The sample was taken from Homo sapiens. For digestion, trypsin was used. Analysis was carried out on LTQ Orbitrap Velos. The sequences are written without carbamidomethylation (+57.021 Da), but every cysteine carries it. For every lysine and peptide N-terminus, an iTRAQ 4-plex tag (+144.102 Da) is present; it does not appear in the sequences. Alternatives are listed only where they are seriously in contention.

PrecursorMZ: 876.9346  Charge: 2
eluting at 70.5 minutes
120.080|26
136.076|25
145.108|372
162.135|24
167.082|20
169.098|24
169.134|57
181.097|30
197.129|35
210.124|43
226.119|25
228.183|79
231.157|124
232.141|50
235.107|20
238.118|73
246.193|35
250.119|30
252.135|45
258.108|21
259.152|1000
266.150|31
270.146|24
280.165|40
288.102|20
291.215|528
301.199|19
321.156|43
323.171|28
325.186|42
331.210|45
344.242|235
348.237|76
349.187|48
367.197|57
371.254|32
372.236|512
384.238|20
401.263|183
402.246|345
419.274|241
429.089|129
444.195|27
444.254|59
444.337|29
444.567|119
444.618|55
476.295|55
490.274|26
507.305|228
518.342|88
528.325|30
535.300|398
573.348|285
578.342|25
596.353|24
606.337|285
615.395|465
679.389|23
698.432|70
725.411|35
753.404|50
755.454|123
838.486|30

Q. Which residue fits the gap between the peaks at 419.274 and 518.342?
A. Subtraction gives 99.068, which matches the residue mass of valine (V) (99.068).

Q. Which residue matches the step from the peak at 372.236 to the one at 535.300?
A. Observed 163.064, residue mass 163.063, matched to tyrosine (Y).

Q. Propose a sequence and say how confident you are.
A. NIYAFM[Oxidation]GT[Phospho]PVQK - 99%

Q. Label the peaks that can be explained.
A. imm. F (120.080) | imm. Y (136.076) | intact tag (145.108) | internal-PV-CO (169.134) | internal-PV (197.129) | a1 (231.157) | internal-YA (235.107) | b1 (259.152) | y1 (291.215) | internal-PVQ (325.186) | a2 (344.242) | b2 (372.236) | y2-H2O (401.263) | y2-NH3 (402.246) | y2 (419.274) | a3 (507.305) | y3 (518.342) | b3 (535.300) | a4 (578.342) | b4 (606.337) | y4 (615.395) | y5-H3PO4 (698.432) | a5 (725.411) | b5 (753.404) | y6-H3PO4 (755.454)

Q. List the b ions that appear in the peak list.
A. b1, b2, b3, b4 and b5.

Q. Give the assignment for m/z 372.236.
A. The signal at m/z 372.236 corresponds to b2, namely the first 2 residues (NI), charge 1+.

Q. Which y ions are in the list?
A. y1, y2, y3 and y4.

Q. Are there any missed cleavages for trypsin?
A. None present.